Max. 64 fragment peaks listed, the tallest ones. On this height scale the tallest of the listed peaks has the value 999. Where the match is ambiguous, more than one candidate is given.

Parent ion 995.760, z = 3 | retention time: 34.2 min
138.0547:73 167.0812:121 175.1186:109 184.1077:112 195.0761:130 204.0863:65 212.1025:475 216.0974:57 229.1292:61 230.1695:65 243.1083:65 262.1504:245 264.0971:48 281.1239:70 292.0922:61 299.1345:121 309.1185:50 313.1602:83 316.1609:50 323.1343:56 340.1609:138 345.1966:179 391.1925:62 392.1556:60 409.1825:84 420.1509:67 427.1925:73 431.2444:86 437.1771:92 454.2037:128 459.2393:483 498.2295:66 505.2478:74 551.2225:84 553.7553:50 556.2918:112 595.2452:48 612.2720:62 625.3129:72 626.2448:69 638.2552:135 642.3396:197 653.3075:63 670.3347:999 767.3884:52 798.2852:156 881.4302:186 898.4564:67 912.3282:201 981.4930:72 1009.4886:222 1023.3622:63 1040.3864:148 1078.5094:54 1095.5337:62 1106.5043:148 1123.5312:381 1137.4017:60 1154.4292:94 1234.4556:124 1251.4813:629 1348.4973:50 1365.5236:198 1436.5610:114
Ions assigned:
mz,ion
175.12,y1+
262.15,y2+
391.19,y3+
551.22,y4+
638.26,y5+
798.29,y6+
912.33,y7+
1040.39,y8+
1154.43,y9+
1251.48,y10+
626.24,y10++
1365.52,y11+
1436.56,y12+
345.20,b1+
459.24,b2+
556.29,b3+
670.33,b4+
767.39,b5+
881.43,b6+
1009.49,b7+
1123.53,b8+
1023.36,y8-NH3+
1137.40,y9-NH3+
1234.46,y10-NH3+
1348.50,y11-NH3+
653.31,b4-NH3+
1106.50,b8-NH3+
431.24,a2+
642.34,a4+
981.49,a7+
1095.53,a8+
184.11,internal NP-CO
212.10,internal NP
216.10,internal SQ
243.11,internal NQ
281.12,internal PNS-H2O
299.13,internal PNS
340.16,internal PNQ
427.19,internal PNSQ
454.20,internal NPNQ
498.23,internal PNSQA
612.27,internal PNSQAN
230.17,intact tag
Best hit: [TMT6plex]-DNPNPNQNPNSQANPNQNC[Carbamidomethyl]SC[Carbamidomethyl]ESR (99%)
Modified residues: a TMT 6/10/11-plex tag on the N-terminus, carbamidomethylation on C19 and carbamidomethylation on C21
Formula: C112[13C]4H182N41[15N]O47S2
Monoisotopic mass: 2984.2688 Da
Bond coverage: 20 of 23
Observed mass: 2984.258 Da
Order not shown by the fragments: P9-Q12

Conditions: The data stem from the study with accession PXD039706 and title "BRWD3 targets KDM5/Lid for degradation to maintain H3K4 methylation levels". The sample comes from Drosophila melanogaster. Sample details: material: embryos; time: 18-24 h after egg laying; extract: anti-HA immunoprecipitation; mixed conditions: BRWD3-HA IP and Oregon-R control IP, 3 replicates each. Peptides were produced with trypsin as the protease. The instrument in this experiment was Orbitrap Fusion; ions were fragmented by HCD.